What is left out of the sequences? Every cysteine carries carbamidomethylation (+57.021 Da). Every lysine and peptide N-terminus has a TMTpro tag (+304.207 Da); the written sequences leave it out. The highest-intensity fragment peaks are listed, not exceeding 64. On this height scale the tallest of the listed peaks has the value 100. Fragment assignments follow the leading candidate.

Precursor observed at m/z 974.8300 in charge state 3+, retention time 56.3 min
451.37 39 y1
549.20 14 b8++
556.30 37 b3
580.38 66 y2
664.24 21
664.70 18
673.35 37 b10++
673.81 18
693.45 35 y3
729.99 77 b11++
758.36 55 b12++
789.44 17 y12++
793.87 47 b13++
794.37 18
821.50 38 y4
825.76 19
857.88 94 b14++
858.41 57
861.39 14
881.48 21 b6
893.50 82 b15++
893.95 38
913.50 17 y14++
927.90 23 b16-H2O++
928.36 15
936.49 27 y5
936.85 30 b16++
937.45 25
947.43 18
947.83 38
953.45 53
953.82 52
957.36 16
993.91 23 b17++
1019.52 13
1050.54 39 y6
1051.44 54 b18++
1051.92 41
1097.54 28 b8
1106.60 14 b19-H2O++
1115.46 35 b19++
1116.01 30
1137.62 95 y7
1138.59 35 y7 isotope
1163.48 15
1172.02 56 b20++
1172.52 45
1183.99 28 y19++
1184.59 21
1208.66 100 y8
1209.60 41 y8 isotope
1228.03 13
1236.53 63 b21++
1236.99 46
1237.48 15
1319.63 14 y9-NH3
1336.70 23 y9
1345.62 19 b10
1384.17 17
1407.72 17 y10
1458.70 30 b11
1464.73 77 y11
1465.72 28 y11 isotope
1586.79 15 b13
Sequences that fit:
  GGHPLDTDTM[+15.9949]IGAQASNDQLEK, 99%
Monoisotopic mass: 2921.4686 Da
Error: -0.1 ppm
Bonds covered: 15 of 21
From protein: Aldehyde dehydrogenase (KY5_0560, A0A291Q245)
Protein's organism: Streptomyces formicae

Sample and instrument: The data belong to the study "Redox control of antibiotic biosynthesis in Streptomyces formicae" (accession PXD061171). The sample is from Streptomyces formicae. Recorded for this sample: material: whole-cell biomass; medium: SFM agar; time: 5 days growth. The protein sample was treated with trypsin for digestion. Instrument: Orbitrap Eclipse; fragmentation: CID. The fragment scans are low resolution (about ±0.5 m/z).